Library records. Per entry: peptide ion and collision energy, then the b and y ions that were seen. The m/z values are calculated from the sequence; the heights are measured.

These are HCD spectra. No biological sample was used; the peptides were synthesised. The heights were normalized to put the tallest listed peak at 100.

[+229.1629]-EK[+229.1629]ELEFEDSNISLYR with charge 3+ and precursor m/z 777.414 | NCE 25
175.1190 25.0 [y1]
338.1823 5.8 [y2]
358.7390 5.8 [b2^2]
359.2128 5.8 [b1]
423.2603 44.2 [b3^2]
451.2664 3.8 [y3]
479.8023 38.5 [b4^2]
538.2984 15.4 [y4]
544.3236 84.6 [b5^2]
617.8578 32.7 [b6^2]
651.3824 3.8 [y5]
682.3791 36.5 [b7^2]
739.8926 100.0 [b8^2]
765.4254 3.8 [y6]
783.4086 5.8 [b9^2]
840.4301 13.5 [b10^2]
852.4574 38.5 [y7]
896.9721 11.5 [b11^2]
940.4881 7.7 [b12^2]
967.4843 11.5 [y8]
997.0302 7.7 [b13^2]
1078.5618 13.5 [b14^2]
1096.5270 7.7 [y9]
1243.5953 15.4 [y10]
1372.6379 5.8 [y11]
1485.7220 3.8 [y12]

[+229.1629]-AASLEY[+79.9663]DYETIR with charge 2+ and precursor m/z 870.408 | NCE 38
175.1190 100.0 [y1]
288.2030 23.0 [y2]
301.2073 81.0 [b1]
372.2444 58.0 [b2]
389.2507 52.0 [y3]
459.2765 48.0 [b3]
518.2933 13.0 [y4]
572.3605 26.0 [b4]
681.3566 82.0 [y5]
701.4031 35.0 [b5]
796.3835 5.0 [y6]
944.4328 8.0 [b6]
1039.4132 8.0 [y7]
1059.4597 37.0 [b7]
1168.4558 4.0 [y8]
1222.5231 6.0 [b8]
1281.5399 5.0 [y9]
1351.5657 7.0 [b9]
1368.5719 9.0 [y10]
1439.6090 8.0 [y11]
1565.6974 7.0 [b11]

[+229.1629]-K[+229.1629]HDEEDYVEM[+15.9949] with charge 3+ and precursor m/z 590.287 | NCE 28
166.0532 62.0 [y1]
295.0958 26.0 [y2]
362.7471 1.0 [b2^2]
394.1642 3.0 [y3]
420.2606 12.0 [b3^2]
484.7819 3.0 [b4^2]
549.3032 4.0 [b5^2]
606.8167 56.0 [b6^2]
688.3483 100.0 [b7^2]
737.8826 94.0 [b8^2]
802.4039 58.0 [b9^2]

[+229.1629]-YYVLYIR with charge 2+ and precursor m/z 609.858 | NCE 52
175.1190 74.0 [y1]
288.2030 9.0 [y2]
393.2336 93.0 [b1]
451.2664 6.0 [y3]
556.2969 100.0 [b2]
564.3504 4.0 [y4]
655.3653 40.0 [b3]
663.4188 2.0 [y5]
768.4493 5.0 [b4]
826.4822 1.0 [y6]

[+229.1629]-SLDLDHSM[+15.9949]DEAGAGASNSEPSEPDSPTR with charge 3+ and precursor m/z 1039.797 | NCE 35
175.1190 10.0 [y1]
317.2022 4.0 [b1]
373.2194 12.0 [y3]
430.2863 6.0 [b2]
455.7452 24.0 [b6^2]
460.2514 87.0 [y4]
493.2329 3.0 [y9^2]
499.2612 28.0 [b7^2]
545.3132 38.0 [b3]
572.7789 5.0 [b8^2]
630.2924 39.0 [b9^2]
658.3973 13.0 [b4]
672.3311 58.0 [y6]
694.8137 30.0 [b10^2]
730.3323 19.0 [b11^2]
758.8430 29.0 [b12^2]
773.4243 83.0 [b5]
794.3616 11.0 [b13^2]
801.3737 5.0 [y7]
822.8723 14.0 [b14^2]
858.3908 7.0 [b15^2]
888.4058 8.0 [y8]
910.4832 28.0 [b6]
958.9283 5.0 [b17^2]
985.4585 100.0 [y9]
997.5152 11.0 [b7]
1114.5011 9.0 [y10]
1115.4921 5.0 [b20^2]
1201.5331 18.0 [y11]
1259.5775 5.0 [b9]
1315.5760 14.0 [y12]
1388.6201 5.0 [b10]
1402.6080 26.0 [y13]
1473.6453 8.0 [y14]
1530.6666 28.0 [y15]
1601.7037 9.0 [y16]
1658.7252 15.0 [y17]
1729.7623 8.0 [y18]

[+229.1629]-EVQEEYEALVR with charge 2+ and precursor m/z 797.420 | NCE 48
175.1190 79.0 [y1]
274.1874 12.0 [y2]
359.2128 100.0 [b1]
387.2714 6.0 [y3]
458.2812 47.0 [b2]
586.3398 41.0 [b3]
587.3511 8.0 [y5]
715.3824 38.0 [b4]
750.4145 7.0 [y6]
844.4250 47.0 [b5]
879.4570 4.0 [y7]
1007.4883 9.0 [b6]
1008.4996 4.0 [y8]
1136.5309 5.0 [b7]
1235.6266 1.0 [y10]

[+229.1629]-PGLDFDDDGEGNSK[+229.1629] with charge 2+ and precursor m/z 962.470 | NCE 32
376.2757 36.0 [y1]
384.2444 15.0 [b2]
463.3078 22.0 [y2]
497.3285 21.0 [b3]
577.3507 7.0 [y3]
612.3555 85.0 [b4]
634.3721 33.0 [y4]
759.4238 11.0 [b5]
763.4147 6.0 [y5]
820.4362 100.0 [y6]
874.4508 48.0 [b6]
935.4631 43.0 [y7]
989.4777 42.0 [b7]
1050.4901 42.0 [y8]
1104.5046 64.0 [b8]
1161.5261 4.0 [b9]
1165.5171 11.0 [y9]
1290.5687 15.0 [b10]
1312.5854 40.0 [y10]
1347.5902 3.0 [b11]
1427.6124 15.0 [y11]
1461.6332 8.0 [b12]
1540.6964 4.0 [y12]
1548.6652 4.0 [b13]
1597.7179 5.0 [y13]